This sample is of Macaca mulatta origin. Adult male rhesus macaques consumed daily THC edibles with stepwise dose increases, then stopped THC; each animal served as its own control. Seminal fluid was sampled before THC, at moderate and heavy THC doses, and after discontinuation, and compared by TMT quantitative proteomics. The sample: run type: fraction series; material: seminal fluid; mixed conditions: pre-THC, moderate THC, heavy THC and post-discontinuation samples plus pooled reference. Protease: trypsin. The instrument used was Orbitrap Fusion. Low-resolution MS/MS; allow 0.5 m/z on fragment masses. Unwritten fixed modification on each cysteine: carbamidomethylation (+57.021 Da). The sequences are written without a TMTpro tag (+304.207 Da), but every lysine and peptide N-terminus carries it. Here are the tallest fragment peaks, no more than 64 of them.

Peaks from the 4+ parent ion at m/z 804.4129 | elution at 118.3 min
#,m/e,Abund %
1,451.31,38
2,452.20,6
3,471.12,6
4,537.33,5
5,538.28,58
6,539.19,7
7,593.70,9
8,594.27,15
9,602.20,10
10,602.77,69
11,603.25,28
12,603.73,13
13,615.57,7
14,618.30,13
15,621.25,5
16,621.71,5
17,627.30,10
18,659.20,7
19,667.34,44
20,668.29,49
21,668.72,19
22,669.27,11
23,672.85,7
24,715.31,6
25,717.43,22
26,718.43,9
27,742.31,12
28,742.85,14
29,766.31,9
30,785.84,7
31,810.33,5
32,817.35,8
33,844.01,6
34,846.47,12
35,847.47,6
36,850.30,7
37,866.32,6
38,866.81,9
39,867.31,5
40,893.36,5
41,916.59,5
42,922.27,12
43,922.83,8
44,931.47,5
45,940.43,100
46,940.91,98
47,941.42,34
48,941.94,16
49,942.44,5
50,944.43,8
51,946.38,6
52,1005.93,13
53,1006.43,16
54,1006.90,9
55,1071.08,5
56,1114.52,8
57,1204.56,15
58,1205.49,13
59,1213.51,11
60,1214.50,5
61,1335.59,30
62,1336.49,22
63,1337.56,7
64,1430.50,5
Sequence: LAEVENDEMPADLPSLAADYVESK
Estimated probability: 0.90
Lower-ranked matches: nothing close
Modifications: only the fixed ones; Mass error: -0.7 ppm; Explained intensity: 53%; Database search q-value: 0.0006; Measured neutral mass: 3213.622 Da; Termini: one end was not made by the enzyme; Residues whose order the peaks leave open: L1-E3, N6-E8, P10-L13, P14-Y20
Assigned peaks:
940.43 y15++
602.77 b8++
538.28 y2
668.29 b9++
667.34 y3
451.31 y1
1335.59 b9
1336.49 b9 13C
717.43 b4
1204.56 b8
742.85 y11++
1205.49 b8 13C
1005.93 y16++ or b16-H2O++
618.30 b3
846.47 b5
866.81 b13++
718.43 b4 13C
766.31 y4
539.19 y2 13C
452.20 y1 13C
931.47 y15-H2O++